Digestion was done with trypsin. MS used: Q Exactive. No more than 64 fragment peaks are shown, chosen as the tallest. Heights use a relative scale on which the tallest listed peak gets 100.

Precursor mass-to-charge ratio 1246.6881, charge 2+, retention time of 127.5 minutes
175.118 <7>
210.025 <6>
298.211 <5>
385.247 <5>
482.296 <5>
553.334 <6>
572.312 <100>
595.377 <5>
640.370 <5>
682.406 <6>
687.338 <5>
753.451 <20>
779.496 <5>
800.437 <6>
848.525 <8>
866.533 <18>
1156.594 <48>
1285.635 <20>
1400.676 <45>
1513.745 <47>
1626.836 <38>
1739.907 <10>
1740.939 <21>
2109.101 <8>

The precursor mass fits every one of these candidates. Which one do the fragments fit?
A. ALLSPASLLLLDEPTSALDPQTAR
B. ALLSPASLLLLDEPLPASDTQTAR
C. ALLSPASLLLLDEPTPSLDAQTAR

Option A, ALLSPASLLLLDEPTSALDPQTAR.

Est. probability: 99%
Peak identities:
| m/z | ion |
|---|---|
| 175.118 | y_1 |
| 572.312 | y_5 |
| 687.338 | y_6 |
| 800.437 | y_7 |
| 1156.594 | y_11 |
| 1285.635 | y_12 |
| 1400.676 | y_13 |
| 1513.745 | y_14 |
| 1626.836 | y_15 |
| 1739.907 | y_16 |
| 298.211 | b_3 |
| 385.247 | b_4 |
| 482.296 | b_5 |
| 553.334 | b_6 |
| 640.370 | b_7 |
| 753.451 | b_8 |
| 866.533 | b_9 |
| 848.525 | b_9-H2O |
| 595.377 | int. PASLLL |